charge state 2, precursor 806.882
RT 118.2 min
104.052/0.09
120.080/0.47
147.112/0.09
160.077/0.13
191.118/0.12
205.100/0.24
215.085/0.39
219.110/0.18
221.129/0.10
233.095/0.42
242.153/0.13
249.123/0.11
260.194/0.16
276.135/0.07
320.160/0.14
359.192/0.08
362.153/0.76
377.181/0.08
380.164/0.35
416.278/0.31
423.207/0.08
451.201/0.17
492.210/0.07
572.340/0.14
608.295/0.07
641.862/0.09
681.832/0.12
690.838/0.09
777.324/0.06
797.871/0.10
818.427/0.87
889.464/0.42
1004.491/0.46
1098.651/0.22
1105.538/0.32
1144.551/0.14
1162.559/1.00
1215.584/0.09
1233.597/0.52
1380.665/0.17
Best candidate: MTFAGTDAPC[Methylthio]GVGVLK
How sure: 99%
Share of listed intensity explained: 85%
Cleavages seen: 9 of 15
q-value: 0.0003
Order not shown by the fragments: M1-T2, P9-V14
Labelled peaks: imm M (104.052), imm F (120.080), y1 (147.112), a2 (205.100), b2-H2O (215.085), int. TF-CO (221.129), b2 (233.095), int. TF (249.123), y2 (260.194), int. FAG (276.135), int. TFA (320.160), b3-H2O (362.153), int. TFAG (377.181), b3 (380.164), a4 (423.207), b4 (451.201), y13-H2O²⁺ (608.295), y14-H2O²⁺ (681.832), y14²⁺ (690.838), b8-H2O (777.324), prec-H2O²⁺ (797.871), y8 (818.427), y9 (889.464), y10 (1004.491), y11 (1105.538), y12-H2O (1144.551), y12 (1162.559), y13-H2O (1215.584), y13 (1233.597), y14 (1380.665)

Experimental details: The sample analysed here came from Heligmosomoides polygyrus bakeri. Conditions of this sample: material: excretory-secretory products; time: L4 stage (6 days post infection). Protease: trypsin. Tandem mass spectra were obtained on LTQ Orbitrap Elite.